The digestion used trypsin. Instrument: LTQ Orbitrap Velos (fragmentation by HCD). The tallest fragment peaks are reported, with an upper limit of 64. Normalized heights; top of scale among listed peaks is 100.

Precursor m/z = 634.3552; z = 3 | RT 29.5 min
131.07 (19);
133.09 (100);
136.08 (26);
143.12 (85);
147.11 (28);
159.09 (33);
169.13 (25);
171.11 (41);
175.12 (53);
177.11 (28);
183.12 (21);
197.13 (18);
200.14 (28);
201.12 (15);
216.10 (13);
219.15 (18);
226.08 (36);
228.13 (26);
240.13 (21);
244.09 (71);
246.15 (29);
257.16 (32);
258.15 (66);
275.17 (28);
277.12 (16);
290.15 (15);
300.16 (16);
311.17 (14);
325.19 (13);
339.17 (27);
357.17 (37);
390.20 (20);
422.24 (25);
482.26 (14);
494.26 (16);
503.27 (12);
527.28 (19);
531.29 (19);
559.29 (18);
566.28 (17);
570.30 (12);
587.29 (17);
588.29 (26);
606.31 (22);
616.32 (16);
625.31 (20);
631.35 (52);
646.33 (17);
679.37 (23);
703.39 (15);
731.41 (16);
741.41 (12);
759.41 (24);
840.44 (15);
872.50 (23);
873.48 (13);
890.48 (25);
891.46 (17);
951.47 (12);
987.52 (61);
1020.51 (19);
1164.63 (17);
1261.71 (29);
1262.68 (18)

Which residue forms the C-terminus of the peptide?
Lysine (K)

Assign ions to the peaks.
  147.11 y1
  275.17 y2
  390.20 y3
  503.27 y4
  703.39 y6
  1164.63 y10
  1261.71 y11
  631.35 y11(2+)
  171.11 b2
  300.16 b3
  527.28 b5
  257.16 y2-H2O
  258.15 y2-NH3
  679.37 y12-NH3(2+)
  143.12 a2
  325.19 internal PVQ
  339.17 internal ENL-H2O
  357.17 internal ENL
  422.24 internal PPVQ
  559.29 internal PPVQH
  646.33 internal PPVQHS

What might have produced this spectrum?
AVENLIPPVQHSLLDQK (secure, 99%)

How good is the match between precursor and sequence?
The calculated m/z comes out at 634.3545, for an error of +1.0 ppm.

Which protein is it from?
WD repeat-containing protein 7 (Wdr7, Q920I9), residues 303 to 319.

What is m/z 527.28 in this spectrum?
For m/z 527.28, the assignment is b5: the first 5 residues (AVENL), charge 1+.

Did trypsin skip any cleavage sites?
No.